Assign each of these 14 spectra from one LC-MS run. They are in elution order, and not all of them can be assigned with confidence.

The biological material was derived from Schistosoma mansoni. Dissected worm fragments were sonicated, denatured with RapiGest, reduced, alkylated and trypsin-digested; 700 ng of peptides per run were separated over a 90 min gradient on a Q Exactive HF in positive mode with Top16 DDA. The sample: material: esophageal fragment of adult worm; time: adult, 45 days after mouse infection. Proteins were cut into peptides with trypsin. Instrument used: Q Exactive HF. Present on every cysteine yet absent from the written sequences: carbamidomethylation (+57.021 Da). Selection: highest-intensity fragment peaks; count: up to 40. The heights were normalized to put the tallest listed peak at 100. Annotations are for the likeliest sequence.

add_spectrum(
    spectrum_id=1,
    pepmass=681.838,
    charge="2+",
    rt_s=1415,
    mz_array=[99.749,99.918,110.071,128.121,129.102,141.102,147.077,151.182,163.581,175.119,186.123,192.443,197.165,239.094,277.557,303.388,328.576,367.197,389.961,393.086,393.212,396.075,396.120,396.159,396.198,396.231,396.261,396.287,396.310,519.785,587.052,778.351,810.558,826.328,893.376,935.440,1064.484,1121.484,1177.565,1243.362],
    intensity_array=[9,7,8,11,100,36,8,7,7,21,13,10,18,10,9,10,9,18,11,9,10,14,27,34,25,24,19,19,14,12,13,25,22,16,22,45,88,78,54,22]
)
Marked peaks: {"175.119": "y1", "778.351": "y6", "893.376": "y7", "1121.484": "y9"}
Candidate: KIEVDNMDKDR
Confidence: 0.90
Other candidates: nothing close

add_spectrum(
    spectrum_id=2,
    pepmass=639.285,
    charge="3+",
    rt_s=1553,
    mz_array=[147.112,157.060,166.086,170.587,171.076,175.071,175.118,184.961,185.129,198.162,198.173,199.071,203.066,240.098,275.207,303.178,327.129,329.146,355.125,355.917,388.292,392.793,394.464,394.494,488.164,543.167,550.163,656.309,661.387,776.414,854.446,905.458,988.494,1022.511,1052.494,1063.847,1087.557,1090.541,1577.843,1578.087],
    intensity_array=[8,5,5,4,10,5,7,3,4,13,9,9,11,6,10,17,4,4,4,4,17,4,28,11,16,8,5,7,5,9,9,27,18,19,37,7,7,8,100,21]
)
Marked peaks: {"147.112": "y1", "199.071": "b2-H2O", "275.207": "y2", "388.292": "y3", "488.164": "b5-H2O", "661.387": "y6", "776.414": "y7", "905.458": "y8", "988.494": "y9-CH4SO", "1052.494": "y9", "1087.557": "y10-CH4SO"}
Candidate: ESSDSSTAVM(+15.99)EDSADIKK
Confidence: 0.90
Other candidates: nothing close
Species: Schistosoma mansoni

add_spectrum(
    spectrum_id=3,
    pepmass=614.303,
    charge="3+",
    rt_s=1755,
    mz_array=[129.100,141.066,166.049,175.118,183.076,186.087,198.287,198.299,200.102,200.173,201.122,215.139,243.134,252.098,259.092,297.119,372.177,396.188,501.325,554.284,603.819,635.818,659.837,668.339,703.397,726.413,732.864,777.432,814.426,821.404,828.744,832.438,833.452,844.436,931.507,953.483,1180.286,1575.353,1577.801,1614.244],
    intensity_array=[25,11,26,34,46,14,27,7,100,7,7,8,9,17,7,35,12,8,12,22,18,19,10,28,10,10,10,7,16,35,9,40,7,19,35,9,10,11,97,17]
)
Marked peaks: {"175.118": "y1", "183.076": "b2-NH3", "200.102": "b2", "372.177": "internal LEE", "501.325": "y4", "603.819": "y10-CH4SO²⁺", "635.818": "y10²⁺", "821.404": "y13²⁺", "1577.801": "y13-CH4SO"}
Candidate: AQLEEVHEQM(+15.99)EGLRR
Confidence: 0.90
Other candidates: nothing close

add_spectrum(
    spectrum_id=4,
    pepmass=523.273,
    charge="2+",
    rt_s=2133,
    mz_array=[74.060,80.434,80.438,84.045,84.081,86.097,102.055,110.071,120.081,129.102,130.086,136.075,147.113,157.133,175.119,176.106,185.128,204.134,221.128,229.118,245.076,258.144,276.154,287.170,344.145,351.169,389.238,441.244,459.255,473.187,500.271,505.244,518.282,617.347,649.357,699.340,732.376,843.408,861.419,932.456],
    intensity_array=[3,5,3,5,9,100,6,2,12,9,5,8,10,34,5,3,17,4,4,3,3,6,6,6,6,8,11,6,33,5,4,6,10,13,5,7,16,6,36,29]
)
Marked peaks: {"84.045": "imm E-H2O", "84.081": "imm K-NH3", "86.097": "imm L/I", "102.055": "imm E", "129.102": "y1-H2O", "130.086": "y1-NH3", "147.113": "y1", "157.133": "a2", "185.128": "b2", "229.118": "internal VE", "245.076": "internal ED", "258.144": "y2-H2O", "276.154": "y2", "344.145": "internal EDV", "389.238": "y3", "473.187": "internal EDVE", "500.271": "y4-H2O", "518.282": "y4", "617.347": "y5", "732.376": "y6", "843.408": "y7-H2O", "861.419": "y7", "932.456": "y8"}
Candidate: LAEDVELEK
Confidence: 0.99
Other candidates: nothing close
Species: Schistosoma mansoni

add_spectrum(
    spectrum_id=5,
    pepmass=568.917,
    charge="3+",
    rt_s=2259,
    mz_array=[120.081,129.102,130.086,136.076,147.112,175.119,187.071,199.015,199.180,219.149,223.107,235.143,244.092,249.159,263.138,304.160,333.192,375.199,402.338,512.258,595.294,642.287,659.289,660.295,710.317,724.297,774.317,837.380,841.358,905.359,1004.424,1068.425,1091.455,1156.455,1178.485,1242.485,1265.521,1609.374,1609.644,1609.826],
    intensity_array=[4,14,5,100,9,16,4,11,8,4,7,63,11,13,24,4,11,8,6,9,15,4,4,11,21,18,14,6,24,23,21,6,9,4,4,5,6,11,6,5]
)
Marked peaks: {"136.076": "imm Y", "175.119": "y1", "235.143": "a2", "263.138": "b2", "304.160": "y2", "375.199": "y3", "512.258": "y4", "595.294": "y5-CH4SO", "659.289": "y5", "710.317": "y6-CH4SO", "774.317": "y6", "841.358": "y7-CH4SO", "905.359": "y7", "1004.424": "y8-CH4SO", "1068.425": "y8", "1091.455": "y9-CH4SO", "1178.485": "y10-CH4SO", "1242.485": "y10", "1265.521": "y11-CH4SO"}
Candidate: VYISSSYMDM(+15.99)HAER
Confidence: 0.99
Other candidates: nothing close

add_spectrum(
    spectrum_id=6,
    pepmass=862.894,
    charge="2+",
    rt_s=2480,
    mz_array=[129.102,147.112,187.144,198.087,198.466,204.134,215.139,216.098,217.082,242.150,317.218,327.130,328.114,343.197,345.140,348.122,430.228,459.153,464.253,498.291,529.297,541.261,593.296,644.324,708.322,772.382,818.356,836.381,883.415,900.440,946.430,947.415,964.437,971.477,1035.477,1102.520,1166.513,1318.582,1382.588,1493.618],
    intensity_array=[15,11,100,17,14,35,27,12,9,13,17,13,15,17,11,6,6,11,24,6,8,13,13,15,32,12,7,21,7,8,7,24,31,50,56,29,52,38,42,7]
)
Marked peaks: {"129.102": "y1-H2O", "147.112": "y1", "187.144": "a2", "198.087": "internal QS-H2O", "204.134": "y2", "215.139": "b2", "216.098": "internal QS", "217.082": "internal SE", "242.150": "internal LQ", "317.218": "y3", "327.130": "internal QSE-H2O", "343.197": "b3", "345.140": "internal QSE", "348.122": "internal SEM", "430.228": "b4", "464.253": "y4", "529.297": "y5-CH4SO", "541.261": "b5-H2O", "593.296": "y5", "644.324": "y6-CH4SO", "708.322": "y6", "772.382": "y7-CH4SO", "836.381": "y7", "900.440": "y8-CH4SO", "946.430": "y8-H2O", "947.415": "y8-NH3", "964.437": "y8", "971.477": "y9-CH4SO", "1035.477": "y9", "1102.520": "y10-CH4SO", "1166.513": "y10", "1382.588": "y12", "1493.618": "y13-NH3"}
Candidate: TLQSEMAQQDEM(+15.99)IGK
Confidence: 0.99
Other candidates: nothing close

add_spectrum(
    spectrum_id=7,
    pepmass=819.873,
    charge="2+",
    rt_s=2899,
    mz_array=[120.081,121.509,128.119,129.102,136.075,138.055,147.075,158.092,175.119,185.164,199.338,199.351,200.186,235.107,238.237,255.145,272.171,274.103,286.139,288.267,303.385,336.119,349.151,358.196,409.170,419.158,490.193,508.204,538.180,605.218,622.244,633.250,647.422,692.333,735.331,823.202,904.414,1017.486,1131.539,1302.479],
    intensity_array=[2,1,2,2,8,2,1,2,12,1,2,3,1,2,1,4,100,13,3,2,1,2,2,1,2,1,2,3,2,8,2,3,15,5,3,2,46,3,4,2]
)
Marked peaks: {"136.075": "imm Y", "158.092": "y1-NH3", "175.119": "y1", "235.107": "internal YA", "255.145": "y2-NH3", "272.171": "y2", "274.103": "b3", "336.119": "internal GDY", "349.151": "internal YAN", "419.158": "b4-H2O", "490.193": "b5-H2O", "508.204": "b5", "605.218": "b6-NH3", "622.244": "b6", "633.250": "internal PDAYAD", "692.333": "y6", "735.331": "b7", "904.414": "y8", "1131.539": "y10"}
Candidate: TGDYANIPDAYADPR
Confidence: 0.99
Other candidates: nothing close

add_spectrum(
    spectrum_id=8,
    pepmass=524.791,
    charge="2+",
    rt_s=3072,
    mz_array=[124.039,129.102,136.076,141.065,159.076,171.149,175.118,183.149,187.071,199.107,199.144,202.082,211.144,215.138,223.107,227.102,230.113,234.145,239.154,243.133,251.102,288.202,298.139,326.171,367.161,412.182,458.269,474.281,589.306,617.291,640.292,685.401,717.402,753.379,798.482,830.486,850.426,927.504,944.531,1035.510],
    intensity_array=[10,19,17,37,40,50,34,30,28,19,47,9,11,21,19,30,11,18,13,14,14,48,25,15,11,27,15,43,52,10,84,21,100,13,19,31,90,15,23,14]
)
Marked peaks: {"136.076": "imm Y", "175.118": "y1", "223.107": "a2", "251.102": "b2", "458.269": "y4", "685.401": "y6", "798.482": "y7"}
Candidate: SYLNLPSVR
Confidence: 0.90
Other candidates: nothing close
Another precursor seems to contribute: GELESNNIKDWIR/3 at m/z 525.27, with b2 187.071, y2 288.202, y3 474.281, y4 589.306, y5 717.402, y6 830.486, y7 944.531

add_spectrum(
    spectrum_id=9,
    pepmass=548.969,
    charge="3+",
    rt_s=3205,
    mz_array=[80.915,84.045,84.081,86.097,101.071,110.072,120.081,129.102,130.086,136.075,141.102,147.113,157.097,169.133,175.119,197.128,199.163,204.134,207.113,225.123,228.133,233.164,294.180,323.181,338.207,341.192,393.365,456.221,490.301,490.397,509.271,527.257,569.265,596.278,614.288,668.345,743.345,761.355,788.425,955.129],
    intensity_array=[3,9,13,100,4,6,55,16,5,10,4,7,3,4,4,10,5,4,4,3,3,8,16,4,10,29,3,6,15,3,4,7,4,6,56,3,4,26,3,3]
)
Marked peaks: {"84.045": "imm E-H2O", "84.081": "imm K-NH3", "86.097": "imm L/I", "101.071": "imm Q", "120.081": "imm F", "129.102": "y1-H2O", "130.086": "y1-NH3", "147.113": "y1", "157.097": "internal GV", "197.128": "y3²⁺", "228.133": "internal VQ", "294.180": "y2", "490.301": "y4"}
Candidate: TDKENVAGVQLPVFK
Confidence: 0.90
Other candidates: nothing close
Species: Schistosoma mansoni

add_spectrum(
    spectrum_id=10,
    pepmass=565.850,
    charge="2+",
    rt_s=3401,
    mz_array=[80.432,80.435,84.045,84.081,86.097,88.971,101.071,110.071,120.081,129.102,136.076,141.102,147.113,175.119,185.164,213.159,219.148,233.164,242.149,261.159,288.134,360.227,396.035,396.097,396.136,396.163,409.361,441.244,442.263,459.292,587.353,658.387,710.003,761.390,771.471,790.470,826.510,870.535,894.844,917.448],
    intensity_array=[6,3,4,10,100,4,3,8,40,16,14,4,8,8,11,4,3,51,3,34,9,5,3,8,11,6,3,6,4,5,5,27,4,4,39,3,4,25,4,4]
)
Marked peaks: {"84.045": "imm Q-NH3", "84.081": "imm K-NH3", "86.097": "imm L/I", "101.071": "imm Q", "120.081": "imm F", "129.102": "y1-H2O", "147.113": "y1", "185.164": "internal VL-CO", "213.159": "internal VL", "233.164": "a2", "242.149": "internal QL", "261.159": "b2", "360.227": "b3", "441.244": "internal LAQQ", "442.263": "y4-NH3", "459.292": "y4", "587.353": "y5", "658.387": "y6", "771.471": "y7", "870.535": "y8"}
Candidate: IFVLAQQLAK
Confidence: 0.99
Other candidates: nothing close

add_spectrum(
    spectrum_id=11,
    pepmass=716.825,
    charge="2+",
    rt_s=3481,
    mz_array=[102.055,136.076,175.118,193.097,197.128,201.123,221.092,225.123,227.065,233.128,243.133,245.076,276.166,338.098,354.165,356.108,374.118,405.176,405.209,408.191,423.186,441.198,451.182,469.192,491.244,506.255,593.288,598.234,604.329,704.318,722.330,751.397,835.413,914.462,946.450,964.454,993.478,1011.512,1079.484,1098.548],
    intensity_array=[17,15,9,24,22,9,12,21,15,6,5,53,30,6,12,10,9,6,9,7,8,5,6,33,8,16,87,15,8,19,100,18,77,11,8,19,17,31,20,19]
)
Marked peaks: {"102.055": "imm E", "175.118": "y1", "197.128": "a2", "225.123": "b2", "227.065": "internal ED-H2O", "243.133": "internal LE", "245.076": "internal ED", "276.166": "y2", "354.165": "b3", "356.108": "internal EDE-H2O", "374.118": "internal EDE", "405.209": "y3", "441.198": "a4", "451.182": "b4-H2O", "469.192": "b4", "506.255": "y4", "593.288": "y5", "598.234": "b5", "704.318": "y6-H2O", "722.330": "y6", "835.413": "y7", "946.450": "y8-H2O", "964.454": "y8", "1079.484": "y9"}
Candidate: (-17.03)-QLEDELESTETR
Confidence: 0.99
Other candidates: nothing close
Another precursor seems to contribute: GYISPYFLNTEK/2 at m/z 716.36, with b2 221.092, y4 491.244, y5 604.329, y6 751.397, y7 914.462, y8 1011.512, y9 1098.548

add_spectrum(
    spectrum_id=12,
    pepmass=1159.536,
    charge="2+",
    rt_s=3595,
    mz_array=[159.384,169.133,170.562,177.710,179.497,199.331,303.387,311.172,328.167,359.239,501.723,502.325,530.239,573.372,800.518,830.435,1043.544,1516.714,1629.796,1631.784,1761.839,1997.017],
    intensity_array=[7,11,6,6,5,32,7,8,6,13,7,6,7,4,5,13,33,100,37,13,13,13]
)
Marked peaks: {"311.172": "internal GGPV", "328.167": "internal PVM", "359.239": "y3", "830.435": "y7", "1043.544": "y10", "1516.714": "y14", "1629.796": "y15"}
Candidate: SCGGPVMIGCQQGGVNIEDIAR
Confidence: 0.60
Other candidates: something else - 0.40

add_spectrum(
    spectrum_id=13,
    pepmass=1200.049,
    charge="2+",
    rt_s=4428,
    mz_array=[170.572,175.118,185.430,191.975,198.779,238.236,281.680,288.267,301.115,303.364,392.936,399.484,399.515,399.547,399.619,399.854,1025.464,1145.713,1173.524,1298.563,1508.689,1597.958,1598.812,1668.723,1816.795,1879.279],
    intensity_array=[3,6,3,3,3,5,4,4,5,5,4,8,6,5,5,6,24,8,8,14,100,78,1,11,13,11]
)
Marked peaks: {"175.118": "y1", "301.115": "internal NDA", "1025.464": "y9", "1298.563": "y12", "1508.689": "y14", "1668.723": "y15"}
Candidate: LGINDAFCPLSADFSNVSNSDR
Confidence: 0.60
Other candidates: something else - 0.40

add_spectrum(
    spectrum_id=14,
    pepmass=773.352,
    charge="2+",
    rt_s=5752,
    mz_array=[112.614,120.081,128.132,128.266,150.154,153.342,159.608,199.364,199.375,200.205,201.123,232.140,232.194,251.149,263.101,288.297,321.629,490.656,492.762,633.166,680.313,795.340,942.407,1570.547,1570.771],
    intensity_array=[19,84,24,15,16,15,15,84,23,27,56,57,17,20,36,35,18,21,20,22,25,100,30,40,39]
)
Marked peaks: {"120.081": "imm F", "201.123": "a2", "232.140": "y2", "263.101": "internal FD", "680.313": "y5", "795.340": "y6", "942.407": "y7"}
Candidate: EVFDLFDFWDGR
Confidence: 0.90
Other candidates: nothing close